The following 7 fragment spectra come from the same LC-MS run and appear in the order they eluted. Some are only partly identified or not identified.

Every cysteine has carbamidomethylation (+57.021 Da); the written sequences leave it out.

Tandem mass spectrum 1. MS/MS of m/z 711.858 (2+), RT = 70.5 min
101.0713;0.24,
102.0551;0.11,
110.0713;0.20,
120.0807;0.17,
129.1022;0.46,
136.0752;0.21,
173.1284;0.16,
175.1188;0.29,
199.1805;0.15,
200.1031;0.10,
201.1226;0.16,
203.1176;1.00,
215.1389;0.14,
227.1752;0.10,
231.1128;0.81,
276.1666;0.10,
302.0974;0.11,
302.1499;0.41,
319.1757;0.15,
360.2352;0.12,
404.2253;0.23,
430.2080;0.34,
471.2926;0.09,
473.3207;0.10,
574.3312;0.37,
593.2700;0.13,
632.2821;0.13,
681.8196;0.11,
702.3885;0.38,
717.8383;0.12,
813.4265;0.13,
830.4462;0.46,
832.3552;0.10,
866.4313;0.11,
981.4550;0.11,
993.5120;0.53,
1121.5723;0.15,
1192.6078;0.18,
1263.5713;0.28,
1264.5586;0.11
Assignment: [Delta:H(2)C(2)]-GFAQYQQGIQTR [0.85]; something unlisted [0.15]
Theoretical neutral mass: 1421.7052 Da; From protein: Vitellogenin (NEMVEDRAFT_v1g205229, A7S177); Species: Nematostella vectensis
Explained peaks:
203.1176 a2
231.1128 b2
993.5120 y8
830.4462 y7
302.1499 b3
702.3885 y6
574.3312 y5
430.2080 b4
175.1188 y1
101.0713 Imm-Q
404.2253 y3
136.0752 Imm-Y
1192.6078 y10
120.0807 Imm-F
1121.5723 y9
593.2700 b5
813.4265 y7-NH3
200.1031 int(AQ)
276.1666 y2
832.3552 b7-NH3

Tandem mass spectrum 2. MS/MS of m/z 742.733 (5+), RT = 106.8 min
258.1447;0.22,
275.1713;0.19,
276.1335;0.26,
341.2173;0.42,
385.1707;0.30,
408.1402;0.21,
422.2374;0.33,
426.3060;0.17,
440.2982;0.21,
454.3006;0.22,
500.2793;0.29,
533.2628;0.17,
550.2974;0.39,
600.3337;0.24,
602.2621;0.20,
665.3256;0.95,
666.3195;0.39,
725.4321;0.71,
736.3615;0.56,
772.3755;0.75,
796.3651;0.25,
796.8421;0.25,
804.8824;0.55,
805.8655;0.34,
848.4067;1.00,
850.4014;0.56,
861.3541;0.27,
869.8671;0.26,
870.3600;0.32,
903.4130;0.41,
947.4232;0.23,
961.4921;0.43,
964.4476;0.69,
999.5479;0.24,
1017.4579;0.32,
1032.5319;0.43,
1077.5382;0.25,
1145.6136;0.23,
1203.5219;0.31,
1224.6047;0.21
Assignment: LRGLCGDMNGEQYDEFQSPTGEFLNNADQFQK as its M+1 isotope [0.98]
Theoretical neutral mass: 3707.6257 Da; From protein: Vitellogenin (NEMVEDRAFT_v1g205229, A7S177); Species: Nematostella vectensis
Explained peaks:
848.4067 y15^2
665.3256 y5
772.3755 b7
964.4476 y8
736.3615 y6
850.4014 y7
804.8824 y14^2
903.4130 b8
550.2974 y4
422.2374 y3
1017.4579 b9
1203.5219 b11
385.1707 int(PTGE)
861.3541 b15-NH3^2
869.8671 b15^2
276.1335 int(FQ)
1077.5382 y9
796.8421 b14-NH3^2
796.3651 y14-NH3^2
600.3337 b5
947.4232 y8-NH3
258.1447 y2-NH3
440.2982 b4
1224.6047 y10
408.1402 int(YDE)
602.2621 b11^2
275.1713 y2
533.2628 y4-NH3

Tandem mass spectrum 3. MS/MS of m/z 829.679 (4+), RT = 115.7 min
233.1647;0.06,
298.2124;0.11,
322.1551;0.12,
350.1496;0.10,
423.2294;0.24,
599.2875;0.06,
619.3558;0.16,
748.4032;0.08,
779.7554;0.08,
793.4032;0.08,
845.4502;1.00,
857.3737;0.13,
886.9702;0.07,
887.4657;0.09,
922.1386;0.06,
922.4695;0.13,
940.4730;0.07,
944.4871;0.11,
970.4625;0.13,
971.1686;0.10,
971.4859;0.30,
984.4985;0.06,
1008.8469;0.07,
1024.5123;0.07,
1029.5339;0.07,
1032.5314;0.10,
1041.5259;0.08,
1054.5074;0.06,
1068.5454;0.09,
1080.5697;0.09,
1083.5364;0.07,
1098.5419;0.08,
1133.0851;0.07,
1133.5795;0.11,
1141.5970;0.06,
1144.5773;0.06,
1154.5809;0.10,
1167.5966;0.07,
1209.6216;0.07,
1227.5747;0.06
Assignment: LAIFSDKFQTGLDLEFNK[Carbamyl]M[Oxidation]NVPESFLPR [0.20]; [Carbamyl]-LAIFSDKFQTGLDLEFNKM[Oxidation]NVPESFLPR [0.05]; something unlisted [0.75]
Positional isomers that this scan does not fully resolve.
Explained peaks, assuming the first:
845.4502 y7
423.2294 y7^2
619.3558 y5
298.2124 b3
748.4032 y6
940.4730 y15^2
1141.5970 y10-CH4SO

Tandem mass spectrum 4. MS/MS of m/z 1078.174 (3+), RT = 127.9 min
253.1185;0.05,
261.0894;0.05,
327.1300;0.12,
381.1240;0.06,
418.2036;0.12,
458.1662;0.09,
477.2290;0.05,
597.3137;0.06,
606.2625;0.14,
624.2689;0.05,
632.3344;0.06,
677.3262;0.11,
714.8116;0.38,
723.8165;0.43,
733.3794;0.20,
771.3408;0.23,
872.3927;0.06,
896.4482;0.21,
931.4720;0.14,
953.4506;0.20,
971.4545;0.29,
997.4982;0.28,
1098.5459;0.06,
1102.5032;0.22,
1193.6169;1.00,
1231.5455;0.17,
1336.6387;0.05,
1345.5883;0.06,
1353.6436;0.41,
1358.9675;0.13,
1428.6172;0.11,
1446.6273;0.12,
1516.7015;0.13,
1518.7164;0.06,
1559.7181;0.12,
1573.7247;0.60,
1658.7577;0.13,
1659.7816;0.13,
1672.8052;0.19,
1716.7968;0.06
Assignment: no reliable match

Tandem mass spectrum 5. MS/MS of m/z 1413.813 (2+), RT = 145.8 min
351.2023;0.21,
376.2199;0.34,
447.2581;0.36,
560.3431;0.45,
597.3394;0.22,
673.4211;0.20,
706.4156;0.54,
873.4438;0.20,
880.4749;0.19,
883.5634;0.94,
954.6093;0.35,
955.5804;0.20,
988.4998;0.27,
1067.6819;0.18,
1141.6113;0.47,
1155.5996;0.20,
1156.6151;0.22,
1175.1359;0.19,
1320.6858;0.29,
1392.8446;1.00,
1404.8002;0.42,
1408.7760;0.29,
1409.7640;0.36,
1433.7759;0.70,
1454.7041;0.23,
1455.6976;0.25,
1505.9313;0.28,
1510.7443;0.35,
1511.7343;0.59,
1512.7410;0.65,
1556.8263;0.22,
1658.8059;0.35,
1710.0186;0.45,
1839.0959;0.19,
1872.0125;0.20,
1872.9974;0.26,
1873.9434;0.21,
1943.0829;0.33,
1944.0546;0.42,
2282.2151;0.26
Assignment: ILVAQNDAYKGFLPEVLAPLILATQK as its M+1 isotope [0.90]
Theoretical neutral mass: 2824.6103 Da; From protein: Electron transfer flavoprotein subunit alpha (NEMVEDRAFT_v1g181047, A7RR94); Species: Nematostella vectensis
Explained peaks:
1392.8446 y13
883.5634 y8
1433.7759 b13
560.3431 y5
1710.0186 y16
1404.8002 p-NH3^2
447.2581 y4
954.6093 y9
376.2199 y3
1943.0829 b18
1320.6858 b12
1505.9313 y14
988.4998 b9
1156.6151 b11-NH3
1872.0125 b17
673.4211 y6
1155.5996 b11-H2O
1067.6819 y10

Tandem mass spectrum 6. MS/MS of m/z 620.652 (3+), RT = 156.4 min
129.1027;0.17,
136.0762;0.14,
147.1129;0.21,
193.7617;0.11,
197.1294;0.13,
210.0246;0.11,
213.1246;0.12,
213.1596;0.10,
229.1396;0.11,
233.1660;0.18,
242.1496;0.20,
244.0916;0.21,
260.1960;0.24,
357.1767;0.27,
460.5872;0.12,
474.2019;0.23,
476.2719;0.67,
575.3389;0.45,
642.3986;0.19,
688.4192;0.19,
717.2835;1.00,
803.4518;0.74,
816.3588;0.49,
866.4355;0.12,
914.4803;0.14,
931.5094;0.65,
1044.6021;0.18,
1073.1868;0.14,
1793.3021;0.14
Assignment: [Carbamyl]-MEGLQDVIQDIVSEIK [0.80]; something unlisted [0.20]
Explained peaks:
717.2835 b6
803.4518 y7
476.2719 y4
931.5094 y8
816.3588 b7
575.3389 y5
357.1767 int(LQD)
260.1960 y2
474.2019 b4
244.0916 int(QD)
147.1129 y1
242.1496 int(LQ)
688.4192 y6
1044.6021 y9
129.1027 y1-H2O
914.4803 y8-NH3
213.1596 int(VI)

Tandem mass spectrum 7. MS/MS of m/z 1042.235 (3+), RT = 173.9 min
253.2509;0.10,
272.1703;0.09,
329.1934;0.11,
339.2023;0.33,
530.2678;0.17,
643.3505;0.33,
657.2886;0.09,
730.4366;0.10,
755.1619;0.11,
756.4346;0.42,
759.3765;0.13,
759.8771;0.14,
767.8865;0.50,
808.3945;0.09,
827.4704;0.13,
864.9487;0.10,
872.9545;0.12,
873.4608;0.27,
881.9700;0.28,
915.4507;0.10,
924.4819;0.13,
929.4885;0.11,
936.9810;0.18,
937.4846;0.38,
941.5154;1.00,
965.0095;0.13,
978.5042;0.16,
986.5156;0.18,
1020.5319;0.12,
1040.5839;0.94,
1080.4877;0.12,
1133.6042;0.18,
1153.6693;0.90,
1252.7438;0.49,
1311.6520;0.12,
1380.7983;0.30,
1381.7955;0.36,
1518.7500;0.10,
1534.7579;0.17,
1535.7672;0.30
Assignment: no confident match

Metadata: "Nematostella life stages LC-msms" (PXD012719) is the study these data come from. Species of origin: Nematostella vectensis. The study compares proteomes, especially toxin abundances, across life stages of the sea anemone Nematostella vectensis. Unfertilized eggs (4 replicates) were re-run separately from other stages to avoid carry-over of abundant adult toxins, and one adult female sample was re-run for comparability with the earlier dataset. enzyme=trypsin. Instrument: Q Exactive, HCD.